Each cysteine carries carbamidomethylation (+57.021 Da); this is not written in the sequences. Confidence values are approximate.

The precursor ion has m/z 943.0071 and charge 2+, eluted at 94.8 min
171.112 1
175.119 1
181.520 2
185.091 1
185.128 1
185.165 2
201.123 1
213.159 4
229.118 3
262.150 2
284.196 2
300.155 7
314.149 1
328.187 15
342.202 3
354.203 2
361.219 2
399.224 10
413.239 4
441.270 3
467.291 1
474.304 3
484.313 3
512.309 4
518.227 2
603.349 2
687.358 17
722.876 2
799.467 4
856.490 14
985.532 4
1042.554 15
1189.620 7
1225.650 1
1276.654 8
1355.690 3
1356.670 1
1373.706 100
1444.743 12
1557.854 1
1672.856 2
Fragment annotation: y1 +R at 175.119, y2 +S at 262.150, y3 +V at 361.219, y4 +I at 474.304, y5 +E at 603.349, y7 +PV at 799.467, y8 +G at 856.490, y9 +E at 985.532, y10 +G at 1042.554, y11 +F at 1189.620, y12 +S at 1276.654, y13 +P at 1373.706, y13^2 at 687.358, y14 +A at 1444.743, y14^2 at 722.876, y16 +DL at 1672.856, b2 +VL at 213.159, b3 +D at 328.187, b4 +L at 441.270, b5 +A at 512.309, y13-H2O at 1355.690, y13-NH3 at 1356.670, a2 at 185.165, a5 at 484.313, internal PS at 185.091, internal LA at 185.128, internal LD-CO at 201.123, internal LD at 229.118, internal DLA at 300.155, internal LDL at 342.202, internal LDLA at 413.239, internal PSFGE at 518.227
Candidate peptides:
1. VLDLAPSFGEGPVEIVSR, confident, 99%
PTMs: none; Formula: C85H137N21O27; Mass error: +0.2 ppm; Backbone bonds with an ion: 15 of 17; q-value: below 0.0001; Order not fixed by the main ion series: V1-L2, P12-V13

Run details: This one is from Toxoplasma gondii ME49. Recorded for this sample: strain: ME49; extract: in-gel tryptic digest. Digested with trypsin. Spectra were acquired on Orbitrap Eclipse.